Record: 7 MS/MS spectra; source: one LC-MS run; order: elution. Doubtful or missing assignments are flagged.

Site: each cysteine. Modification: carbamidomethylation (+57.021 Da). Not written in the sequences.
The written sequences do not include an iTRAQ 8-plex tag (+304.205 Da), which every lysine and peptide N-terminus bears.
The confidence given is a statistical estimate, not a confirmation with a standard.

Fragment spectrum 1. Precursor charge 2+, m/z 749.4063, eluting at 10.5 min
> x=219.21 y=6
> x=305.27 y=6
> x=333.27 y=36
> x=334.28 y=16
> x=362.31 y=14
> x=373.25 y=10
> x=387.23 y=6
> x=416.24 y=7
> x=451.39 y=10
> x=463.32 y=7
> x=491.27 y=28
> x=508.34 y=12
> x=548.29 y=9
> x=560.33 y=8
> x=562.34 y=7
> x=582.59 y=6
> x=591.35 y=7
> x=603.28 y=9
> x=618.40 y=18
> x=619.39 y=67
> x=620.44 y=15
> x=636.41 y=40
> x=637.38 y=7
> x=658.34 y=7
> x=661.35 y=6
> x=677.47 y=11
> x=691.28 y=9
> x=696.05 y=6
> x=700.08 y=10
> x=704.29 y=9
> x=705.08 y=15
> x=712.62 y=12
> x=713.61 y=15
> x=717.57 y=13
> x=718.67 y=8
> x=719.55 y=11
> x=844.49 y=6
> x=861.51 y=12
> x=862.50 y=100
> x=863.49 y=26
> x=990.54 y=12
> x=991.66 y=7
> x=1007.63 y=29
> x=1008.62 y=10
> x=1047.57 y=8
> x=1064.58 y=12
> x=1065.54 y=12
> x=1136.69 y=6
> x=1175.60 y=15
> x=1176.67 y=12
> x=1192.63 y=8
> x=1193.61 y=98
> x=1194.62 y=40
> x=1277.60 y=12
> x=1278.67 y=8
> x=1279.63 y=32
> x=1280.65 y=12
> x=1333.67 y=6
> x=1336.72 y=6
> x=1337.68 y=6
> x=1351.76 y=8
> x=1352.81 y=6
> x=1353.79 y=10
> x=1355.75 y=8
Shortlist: {"GEGAQN[+0.9840]QGK": 0.98}
Modified residues: deamidation on N6 | Calculated mass: 1496.8044 Da | Precursor error: -4.3 ppm | Bond coverage: 7 of 8 | Precursor neutral mass: 1496.798 Da
Labelled peaks:
ion	m/z
y1	451.39
y2	508.34
y3	636.41
y7	1007.63
y8	1136.69
b1	362.31
b2	491.27
b3	548.29
b4	619.39
b6	862.50
b7	990.54
b8	1047.57
y3-H2O	618.40
y5-H2O	861.51
b6-H2O	844.49
a2	463.32
a4	591.35
b4 M+1	620.44
y3 M+1	637.38
b6 M+1	863.49
b7 M+1	991.66
y7 M+1	1008.62

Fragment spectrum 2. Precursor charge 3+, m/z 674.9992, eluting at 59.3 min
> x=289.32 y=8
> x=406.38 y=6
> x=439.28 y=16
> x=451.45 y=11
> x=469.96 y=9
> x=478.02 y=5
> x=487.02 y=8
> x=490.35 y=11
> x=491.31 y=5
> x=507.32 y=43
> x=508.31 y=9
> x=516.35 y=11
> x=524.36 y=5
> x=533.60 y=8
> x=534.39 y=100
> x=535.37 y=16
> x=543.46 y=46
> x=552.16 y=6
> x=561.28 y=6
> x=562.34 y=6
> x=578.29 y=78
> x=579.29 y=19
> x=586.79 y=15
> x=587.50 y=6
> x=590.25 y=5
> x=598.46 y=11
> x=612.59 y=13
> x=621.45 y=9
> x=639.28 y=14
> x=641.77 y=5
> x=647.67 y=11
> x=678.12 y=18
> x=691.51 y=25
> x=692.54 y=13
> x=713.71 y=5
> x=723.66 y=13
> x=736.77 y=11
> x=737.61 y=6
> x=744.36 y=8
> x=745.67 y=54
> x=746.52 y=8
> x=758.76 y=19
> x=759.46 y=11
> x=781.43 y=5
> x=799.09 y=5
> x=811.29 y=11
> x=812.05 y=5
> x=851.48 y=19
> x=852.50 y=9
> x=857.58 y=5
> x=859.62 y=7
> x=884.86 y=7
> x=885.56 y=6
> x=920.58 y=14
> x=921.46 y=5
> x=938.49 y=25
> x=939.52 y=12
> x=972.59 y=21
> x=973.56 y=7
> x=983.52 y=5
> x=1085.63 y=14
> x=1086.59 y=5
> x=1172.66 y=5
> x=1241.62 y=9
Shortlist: {"TQPPEDISCIAW[+31.9898]NR": 0.90}
Modified residues: dioxidation on W12 | Calculated mass: 2021.9783 Da | Precursor error: -1.3 ppm | Bond coverage: 10 of 13 | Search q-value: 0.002 | Precursor neutral mass: 2021.976 Da
Labelled peaks:
ion	m/z
y2	289.32
y3	507.32
y4	578.29
y5	691.51
y6	851.48
y7	938.49
y7^2	469.96
y12^2	745.67
b1	406.38
b2	534.39
b5	857.58
b6	972.59
b6^2	487.02
b7	1085.63
b7^2	543.46
b8	1172.66
b8^2	586.79
b10^2	723.66
y3-NH3	490.35
y4-NH3	561.28
b2-H2O	516.35
y3 M+1	508.31
b2 M+1	535.37
y4 M+1	579.29
y5 M+1	692.54
y6 M+1	852.50
y7 M+1	939.52
b6 M+1	973.56
b7 M+1	1086.59

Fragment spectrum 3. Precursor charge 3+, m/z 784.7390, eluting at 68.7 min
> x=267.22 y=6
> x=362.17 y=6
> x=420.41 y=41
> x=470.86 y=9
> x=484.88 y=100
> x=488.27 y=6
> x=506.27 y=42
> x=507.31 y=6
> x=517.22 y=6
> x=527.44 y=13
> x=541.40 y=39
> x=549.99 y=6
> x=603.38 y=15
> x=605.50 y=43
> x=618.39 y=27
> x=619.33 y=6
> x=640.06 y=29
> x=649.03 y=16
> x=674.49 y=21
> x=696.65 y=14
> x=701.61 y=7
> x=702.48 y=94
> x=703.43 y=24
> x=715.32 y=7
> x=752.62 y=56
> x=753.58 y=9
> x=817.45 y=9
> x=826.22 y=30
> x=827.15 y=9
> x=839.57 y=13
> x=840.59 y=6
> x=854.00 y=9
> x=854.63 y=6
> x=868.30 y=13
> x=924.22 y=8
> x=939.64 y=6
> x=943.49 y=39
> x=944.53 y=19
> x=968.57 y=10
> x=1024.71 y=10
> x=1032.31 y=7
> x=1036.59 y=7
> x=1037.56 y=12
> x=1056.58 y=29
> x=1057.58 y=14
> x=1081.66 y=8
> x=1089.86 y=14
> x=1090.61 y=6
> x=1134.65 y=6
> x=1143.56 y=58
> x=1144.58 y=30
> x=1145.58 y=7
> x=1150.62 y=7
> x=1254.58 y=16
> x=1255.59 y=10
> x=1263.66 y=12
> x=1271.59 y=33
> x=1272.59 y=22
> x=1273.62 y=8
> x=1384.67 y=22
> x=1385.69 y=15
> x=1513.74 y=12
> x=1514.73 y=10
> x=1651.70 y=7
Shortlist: {"SNPVHEIQSLD[-18.0106]EVTNLDR": 0.55, "SNPVHEIQS[-18.0106]LDEVTNLDR": 0.15, "SNPVHEIQSLDE[-18.0106]VTNLDR": 0.15}
Positional isomers that this scan does not fully resolve.
Precursor neutral mass: 2351.195 Da
Labelled peaks (first sequence):
ion	m/z
y4	517.22
y5	618.39
y8	943.49
y9	1056.58
y10	1143.56
y11	1271.59
y12	1384.67
y13	1513.74
y14^2	826.22
y16^2	924.22
b2	506.27
b3	603.38
b4	702.48
b5	839.57
b5^2	420.41
b6	968.57
b6^2	484.88
b7	1081.66
b7^2	541.40
b8^2	605.50
b9^2	649.03
b13^2	868.30
b16^2	1032.31
b17^2	1089.86
b2-H2O	488.27
b9-H2O^2	640.06
b10-H2O^2	696.65
a4	674.49
b2 M+1	507.31
y5 M+1	619.33
b4 M+1	703.43
b5 M+1	840.59
y8 M+1	944.53
y9 M+1	1057.58
y10 M+1	1144.58
y11 M+1	1272.59
y12 M+1	1385.69
y13 M+1	1514.73

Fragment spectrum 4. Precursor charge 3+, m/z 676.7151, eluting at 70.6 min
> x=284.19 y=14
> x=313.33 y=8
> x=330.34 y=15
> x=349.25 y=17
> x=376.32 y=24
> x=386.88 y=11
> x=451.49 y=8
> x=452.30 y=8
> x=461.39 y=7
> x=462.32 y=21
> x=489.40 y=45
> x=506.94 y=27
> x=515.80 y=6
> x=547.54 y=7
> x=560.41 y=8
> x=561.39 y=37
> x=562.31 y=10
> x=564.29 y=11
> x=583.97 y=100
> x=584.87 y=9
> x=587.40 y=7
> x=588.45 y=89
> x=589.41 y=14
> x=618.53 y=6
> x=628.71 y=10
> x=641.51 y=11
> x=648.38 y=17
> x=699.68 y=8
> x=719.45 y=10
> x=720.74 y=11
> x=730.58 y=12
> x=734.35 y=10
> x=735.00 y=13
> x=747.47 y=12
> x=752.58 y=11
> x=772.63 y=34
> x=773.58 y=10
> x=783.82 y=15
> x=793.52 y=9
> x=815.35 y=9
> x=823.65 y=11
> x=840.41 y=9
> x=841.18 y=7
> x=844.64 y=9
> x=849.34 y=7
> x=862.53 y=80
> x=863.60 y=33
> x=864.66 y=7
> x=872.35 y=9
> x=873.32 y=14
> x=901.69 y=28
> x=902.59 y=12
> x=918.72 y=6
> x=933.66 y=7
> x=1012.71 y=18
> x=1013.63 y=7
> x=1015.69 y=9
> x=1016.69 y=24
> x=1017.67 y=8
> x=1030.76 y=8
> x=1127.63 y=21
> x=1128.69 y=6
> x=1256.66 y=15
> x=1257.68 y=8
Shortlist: {"AIVAIEN[-17.0265]PADVSVISSR": 0.85}
Modified residues: ammonia loss on N7 | Calculated mass: 2027.1206 Da | Precursor error: +1.4 ppm | Bond coverage: 13 of 16 | Precursor neutral mass: 2027.123 Da
Labelled peaks:
ion	m/z
y3	349.25
y4	462.32
y5	561.39
y6	648.38
y7	747.47
y8	862.53
y9	933.66
y10	1030.76
y10^2	515.80
y11	1127.63
y11^2	564.29
y12	1256.66
b1	376.32
b2	489.40
b3	588.45
b5	772.63
b6	901.69
b9^2	583.97
b12^2	734.35
b14^2	840.41
y10-H2O^2	506.94
b16-H2O^2	918.72
a2	461.39
a3	560.41
b4-H2O or b10^2	641.51
y5 M+1	562.31
b3 M+1	589.41
b5 M+1	773.58
y8 M+1	863.60
b6 M+1	902.59
y11 M+1	1128.69
y12 M+1	1257.68

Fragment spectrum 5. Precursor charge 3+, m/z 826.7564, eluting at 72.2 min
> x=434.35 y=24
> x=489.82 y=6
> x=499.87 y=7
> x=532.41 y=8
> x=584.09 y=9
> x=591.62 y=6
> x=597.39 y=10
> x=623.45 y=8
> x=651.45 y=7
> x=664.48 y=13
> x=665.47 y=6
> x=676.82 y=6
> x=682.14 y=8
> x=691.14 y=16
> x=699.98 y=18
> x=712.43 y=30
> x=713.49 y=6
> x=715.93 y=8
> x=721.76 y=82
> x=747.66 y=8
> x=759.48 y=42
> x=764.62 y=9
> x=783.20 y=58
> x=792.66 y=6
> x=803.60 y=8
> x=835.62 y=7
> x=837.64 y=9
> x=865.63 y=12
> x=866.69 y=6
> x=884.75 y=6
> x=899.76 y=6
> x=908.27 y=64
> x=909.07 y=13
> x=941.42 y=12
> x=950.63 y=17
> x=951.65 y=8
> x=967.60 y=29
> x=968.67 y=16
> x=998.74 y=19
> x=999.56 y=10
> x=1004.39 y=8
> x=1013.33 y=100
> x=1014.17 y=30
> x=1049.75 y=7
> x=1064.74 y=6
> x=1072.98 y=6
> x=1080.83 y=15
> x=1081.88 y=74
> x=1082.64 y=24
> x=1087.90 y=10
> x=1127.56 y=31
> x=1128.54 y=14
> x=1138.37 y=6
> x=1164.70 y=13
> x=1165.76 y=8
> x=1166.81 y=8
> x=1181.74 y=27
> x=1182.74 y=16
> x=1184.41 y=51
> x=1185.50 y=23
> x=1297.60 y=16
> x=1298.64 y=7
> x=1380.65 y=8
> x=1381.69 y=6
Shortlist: {"EYDDNGEGITIFRPLHLAN": 0.99}
Modified residues: only the fixed ones | Calculated mass: 2477.2494 Da | Precursor error: -0.8 ppm | Bond coverage: 12 of 18 | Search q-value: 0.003 | Precursor neutral mass: 2477.247 Da
Labelled peaks:
ion	m/z
y6	664.48
y8	967.60
y9	1080.83
y10	1181.74
y10^2	591.62
b1	434.35
b2	597.39
b3	712.43
b7	1127.56
b9	1297.60
b10^2	699.98
b13^2	908.27
b15^2	1013.33
b16^2	1081.88
b16^3	721.76
b17^2	1138.37
b17^3	759.48
b18^3	783.20
y7-NH3	803.60
y8-NH3	950.63
b10-H2O^2	691.14
b11-H2O^2	747.66
b5 or y17^2	941.42
b18-H2O^2 or y10-NH3	1164.70
y6 M+1	665.47
b3 M+1	713.49
y8-NH3 M+1	951.65
y8 M+1	968.67
b7 M+1	1128.54
y10 M+1	1182.74
b9 M+1	1298.64

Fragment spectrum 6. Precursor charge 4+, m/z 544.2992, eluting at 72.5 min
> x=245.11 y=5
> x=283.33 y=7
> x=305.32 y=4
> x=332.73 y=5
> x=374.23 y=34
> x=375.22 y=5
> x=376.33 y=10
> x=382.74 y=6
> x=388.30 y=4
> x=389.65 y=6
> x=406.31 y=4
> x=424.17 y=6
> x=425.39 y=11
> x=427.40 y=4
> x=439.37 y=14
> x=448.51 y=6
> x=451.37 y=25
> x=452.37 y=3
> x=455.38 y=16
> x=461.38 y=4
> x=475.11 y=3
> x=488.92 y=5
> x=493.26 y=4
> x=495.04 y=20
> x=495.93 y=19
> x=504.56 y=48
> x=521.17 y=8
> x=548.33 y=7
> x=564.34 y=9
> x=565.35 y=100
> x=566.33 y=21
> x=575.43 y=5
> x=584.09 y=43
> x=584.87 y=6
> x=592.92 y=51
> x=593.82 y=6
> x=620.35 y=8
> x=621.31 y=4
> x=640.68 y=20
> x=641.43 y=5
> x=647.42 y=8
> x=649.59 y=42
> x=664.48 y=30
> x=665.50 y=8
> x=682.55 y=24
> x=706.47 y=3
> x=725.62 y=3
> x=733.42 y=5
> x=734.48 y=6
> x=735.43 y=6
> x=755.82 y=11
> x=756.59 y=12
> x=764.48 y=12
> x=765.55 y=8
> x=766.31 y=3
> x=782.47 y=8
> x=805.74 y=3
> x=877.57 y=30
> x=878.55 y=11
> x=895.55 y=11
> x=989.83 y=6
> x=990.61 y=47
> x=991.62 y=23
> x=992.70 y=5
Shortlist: {"AFD[-18.0106]SGIIPM[+15.9949]EFVNK": 0.60, "AFDS[-18.0106]GIIPM[+15.9949]EFVNK": 0.15, "AFD[-18.0106]SGIIP[+15.9949]MEFVNK": 0.05}
Positional isomers that this scan does not fully resolve.
Precursor neutral mass: 2173.168 Da
Labelled peaks (first sequence):
ion	m/z
y1	451.37
y2	565.35
y2^2	283.33
y3	664.48
y3^2	332.73
y4^2	406.31
y7^2	592.92
y8^2	649.59
y10^2	734.48
b1	376.33
b3	620.35
b5	764.48
b6	877.57
b6^2	439.37
b7	990.61
b10^2	682.55
b11^2	755.82
y3-NH3	647.42
y1 M+1	452.37
y2 M+1	566.33
b3 M+1	621.31
y3 M+1	665.50
b6 M+1	878.55
b7 M+1	991.62

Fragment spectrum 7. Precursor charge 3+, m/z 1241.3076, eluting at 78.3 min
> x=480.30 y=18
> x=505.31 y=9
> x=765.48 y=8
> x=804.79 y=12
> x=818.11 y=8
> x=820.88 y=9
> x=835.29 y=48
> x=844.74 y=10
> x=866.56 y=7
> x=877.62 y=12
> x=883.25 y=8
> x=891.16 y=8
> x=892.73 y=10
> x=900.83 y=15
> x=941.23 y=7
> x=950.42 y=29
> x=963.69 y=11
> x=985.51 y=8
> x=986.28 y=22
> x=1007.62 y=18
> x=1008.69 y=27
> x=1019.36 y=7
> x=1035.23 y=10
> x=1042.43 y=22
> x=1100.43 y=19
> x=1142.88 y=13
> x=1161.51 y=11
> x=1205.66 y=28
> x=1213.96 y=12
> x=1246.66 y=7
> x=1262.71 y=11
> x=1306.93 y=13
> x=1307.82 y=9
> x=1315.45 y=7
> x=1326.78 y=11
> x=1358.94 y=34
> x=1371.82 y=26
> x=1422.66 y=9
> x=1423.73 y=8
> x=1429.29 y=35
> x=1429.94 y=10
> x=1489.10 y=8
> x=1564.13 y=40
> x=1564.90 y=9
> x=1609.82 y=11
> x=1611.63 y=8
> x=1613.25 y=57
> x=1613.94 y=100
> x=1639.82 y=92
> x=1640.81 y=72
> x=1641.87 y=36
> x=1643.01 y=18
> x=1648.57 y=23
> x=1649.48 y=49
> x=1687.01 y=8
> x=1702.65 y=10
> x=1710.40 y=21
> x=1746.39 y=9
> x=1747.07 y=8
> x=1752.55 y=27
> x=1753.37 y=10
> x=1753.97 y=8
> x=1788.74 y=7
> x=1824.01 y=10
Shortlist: {"SLPYNQPGTCYTLVALPKEDPTAVACTF": 0.99}
Modified residues: only the fixed ones | Calculated mass: 3720.8993 Da | Precursor error: +0.5 ppm | Bond coverage: 14 of 27 | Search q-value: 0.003 | Precursor neutral mass: 3720.901 Da
Labelled peaks:
ion	m/z
y8	866.56
y12	1639.82
y14	1824.01
b2	505.31
b4	765.48
b6	1007.62
b8	1161.51
b9	1262.71
b10	1422.66
b12	1687.01
b14^2	950.42
b15^2	985.51
b16^2	1042.43
b18^2	1306.93
b24^2	1613.25
b25^2	1648.57
b14-H2O^2	941.23
b10 M+1	1423.73
y12 M+1	1640.81

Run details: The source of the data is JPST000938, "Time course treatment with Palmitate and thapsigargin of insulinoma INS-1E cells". The sample comes from Rattus rattus. Experimental condition: material: INS-1E insulinoma cells; strain: INS-1E. Proteins were proteolysed with trypsin. Recorded with CID fragmentation (instrument: LTQ Orbitrap Velos). Fragment masses are of low resolution, good to about 0.5 m/z.